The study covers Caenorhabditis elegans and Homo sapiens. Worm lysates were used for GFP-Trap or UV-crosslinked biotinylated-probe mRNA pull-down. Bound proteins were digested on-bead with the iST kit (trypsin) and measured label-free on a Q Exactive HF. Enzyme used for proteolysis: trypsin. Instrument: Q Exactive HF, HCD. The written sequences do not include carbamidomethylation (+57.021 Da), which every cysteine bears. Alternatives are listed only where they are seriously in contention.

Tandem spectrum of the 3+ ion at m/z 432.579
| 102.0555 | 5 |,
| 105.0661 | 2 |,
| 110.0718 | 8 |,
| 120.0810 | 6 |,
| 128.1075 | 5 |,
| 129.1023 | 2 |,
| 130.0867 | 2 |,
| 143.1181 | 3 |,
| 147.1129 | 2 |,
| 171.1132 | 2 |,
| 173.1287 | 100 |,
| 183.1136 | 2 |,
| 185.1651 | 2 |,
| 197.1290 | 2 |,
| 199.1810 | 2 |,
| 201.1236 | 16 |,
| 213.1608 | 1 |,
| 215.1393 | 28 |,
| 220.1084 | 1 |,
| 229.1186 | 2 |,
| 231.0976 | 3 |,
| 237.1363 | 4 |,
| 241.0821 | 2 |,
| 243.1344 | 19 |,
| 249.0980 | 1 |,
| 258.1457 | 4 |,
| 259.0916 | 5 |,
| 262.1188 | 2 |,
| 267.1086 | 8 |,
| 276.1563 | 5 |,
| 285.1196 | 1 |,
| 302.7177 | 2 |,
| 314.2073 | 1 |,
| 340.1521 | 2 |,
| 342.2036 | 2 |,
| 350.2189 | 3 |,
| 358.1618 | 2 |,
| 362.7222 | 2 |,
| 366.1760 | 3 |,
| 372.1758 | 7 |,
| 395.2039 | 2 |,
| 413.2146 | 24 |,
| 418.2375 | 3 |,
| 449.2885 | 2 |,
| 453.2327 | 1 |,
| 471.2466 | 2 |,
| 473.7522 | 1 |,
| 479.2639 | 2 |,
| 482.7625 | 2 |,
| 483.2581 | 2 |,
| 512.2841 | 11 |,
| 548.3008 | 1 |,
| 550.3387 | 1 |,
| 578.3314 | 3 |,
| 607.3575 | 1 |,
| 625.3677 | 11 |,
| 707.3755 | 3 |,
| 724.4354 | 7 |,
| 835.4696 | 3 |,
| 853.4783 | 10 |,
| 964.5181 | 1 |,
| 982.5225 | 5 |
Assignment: SILEEVLVHEK (confidence 99%)
Explained intensity: 90%; Cleavages seen: 9 of 10; Protein match: Mitochondrial import inner membrane translocase subunit Tim21 (CELE_F56B3.11, Q9TXR7); Position in protein: 54-64
Fragment annotation: y1 147.1129, y2 276.1563, y3 413.2146, y4 512.2841, y5 625.3677, y6 724.4354, y6^2 362.7222, y7 853.4783, y8 982.5225, y9^2 548.3008, b2 201.1236, b3 314.2073, y1-H2O 129.1023, y1-NH3 130.0867, y2-H2O 258.1457, y3-H2O 395.2039, y5-H2O 607.3575, y7-H2O 835.4696, y7-H2O^2 418.2375, y8-H2O 964.5181, y8-H2O^2 482.7625, b2-H2O 183.1136, a2 173.1287, internal VL-CO 185.1651, internal VL 213.1608, internal LE-CO 215.1393, internal EV 229.1186, internal EE-CO 231.0976, internal VH 237.1363, internal EE-H2O 241.0821, internal LE 243.1344, internal HE-H2O 249.0980, internal EE 259.0916, internal HE 267.1086, internal EEV-H2O 340.1521, internal EVL 342.2036, internal LVH 350.2189, internal EEV 358.1618, internal VHE 366.1760, internal LEE 372.1758, internal VLVH 449.2885, internal LEEV 471.2466, internal LVHE 479.2639, imm E 102.0555, imm H 110.0718